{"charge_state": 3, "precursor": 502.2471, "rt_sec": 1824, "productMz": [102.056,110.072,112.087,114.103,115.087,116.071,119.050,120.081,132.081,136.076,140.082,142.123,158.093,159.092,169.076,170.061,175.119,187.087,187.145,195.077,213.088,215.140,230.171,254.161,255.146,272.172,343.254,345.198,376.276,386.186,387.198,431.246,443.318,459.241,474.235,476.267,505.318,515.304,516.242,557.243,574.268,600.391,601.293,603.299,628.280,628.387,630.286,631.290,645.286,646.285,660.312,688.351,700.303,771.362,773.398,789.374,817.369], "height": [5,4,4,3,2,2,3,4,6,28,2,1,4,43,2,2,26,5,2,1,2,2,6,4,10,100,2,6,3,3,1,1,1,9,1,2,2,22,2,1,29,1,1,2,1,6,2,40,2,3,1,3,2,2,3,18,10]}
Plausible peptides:
- (+229.16)-DNDGWLTSDPR - near certain, 99%
Error: +2.5 ppm
Matched intensity: 71%
Organism: Homo sapiens
Order not fixed by the main ion series: L6-T7
Matched peaks:
175.119,y1+
272.172,y2+
387.198,y3+
474.235,y4+
345.198,b1+
459.241,b2+
574.268,b3+
631.290,b4+
817.369,b5+
158.093,y1-NH3+
254.161,y2-H2O+
255.146,y2-NH3+
557.243,b3-NH3+
431.246,a2+
603.299,a4+
789.374,a5+
187.145,LT-CO internal
213.088,DP internal
215.140,LT internal
112.087,immonium R-NH3
159.092,immonium W
230.171,cleaved tag

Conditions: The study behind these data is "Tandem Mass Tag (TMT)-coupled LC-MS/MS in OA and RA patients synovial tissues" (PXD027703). The sample comes from Homo sapiens. Sample details: run type: fraction series; material: synovial tissue; mixed groups: rheumatoid arthritis pools and osteoarthritis pools; extract: high pH reversed-phase peptide fraction. Protein digestion was performed with trypsin. Instrument = Q Exactive; fragmentation = HCD.